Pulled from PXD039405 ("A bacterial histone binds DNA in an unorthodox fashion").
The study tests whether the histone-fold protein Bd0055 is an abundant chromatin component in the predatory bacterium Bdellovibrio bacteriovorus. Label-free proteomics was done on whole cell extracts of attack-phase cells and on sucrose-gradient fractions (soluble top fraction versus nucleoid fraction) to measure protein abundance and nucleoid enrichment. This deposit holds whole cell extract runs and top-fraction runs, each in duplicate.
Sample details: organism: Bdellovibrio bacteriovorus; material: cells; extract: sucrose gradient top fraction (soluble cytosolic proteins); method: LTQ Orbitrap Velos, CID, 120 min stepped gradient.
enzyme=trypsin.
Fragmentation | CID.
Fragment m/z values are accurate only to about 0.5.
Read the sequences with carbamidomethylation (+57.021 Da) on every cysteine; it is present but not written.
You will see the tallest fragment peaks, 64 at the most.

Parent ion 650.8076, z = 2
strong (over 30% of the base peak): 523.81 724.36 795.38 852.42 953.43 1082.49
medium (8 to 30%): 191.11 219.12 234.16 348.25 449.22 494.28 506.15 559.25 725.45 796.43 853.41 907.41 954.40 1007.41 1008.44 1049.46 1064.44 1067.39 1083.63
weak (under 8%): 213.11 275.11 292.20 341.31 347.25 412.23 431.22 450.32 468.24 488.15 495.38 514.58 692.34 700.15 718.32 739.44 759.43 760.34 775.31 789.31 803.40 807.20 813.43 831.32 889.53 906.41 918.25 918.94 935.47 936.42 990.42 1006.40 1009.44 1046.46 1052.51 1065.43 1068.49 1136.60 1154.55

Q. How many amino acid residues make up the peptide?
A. Its length is 12 residues.

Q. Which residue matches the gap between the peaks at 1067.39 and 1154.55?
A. For a gap of 87.16, the match is serine (S), with residue mass 87.03.

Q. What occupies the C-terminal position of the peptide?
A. Lysine, symbol K.

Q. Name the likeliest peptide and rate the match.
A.
- AFETGADDFISK: 99%

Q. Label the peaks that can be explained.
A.
191.11  a2
219.12  b2
234.16  y2
347.25  y3
348.25  b3
431.22  b4-H2O
449.22  b4
450.32  b4 iso1
488.15  b5-H2O
494.28  y4
506.15  b5
559.25  b6-H2O
692.34  b7
724.36  y6
725.45  y6 iso1
789.31  b8-H2O
795.38  y7
796.43  y7 iso1
807.20  b8
852.42  y8
853.41  y8 iso1
935.47  y9-H2O
953.43  y9
954.40  b9
1049.46  b10-H2O
1064.44  y10-H2O
1067.39  b10
1068.49  b10 iso1
1082.49  y10
1083.63  y10 iso1
1136.60  b11-H2O
1154.55  b11

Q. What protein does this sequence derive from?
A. DNA-binding response regulator (B9G79_17160, A0A1Z3NCG6, Bdellovibrio bacteriovorus), residues 112 to 123 (shared; other genes: 3).

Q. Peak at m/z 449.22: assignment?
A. Assignment for m/z 449.22: b4, i.e. the first 4 residues (AFET), charge 1+.

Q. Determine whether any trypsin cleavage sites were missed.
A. The peptide contains none.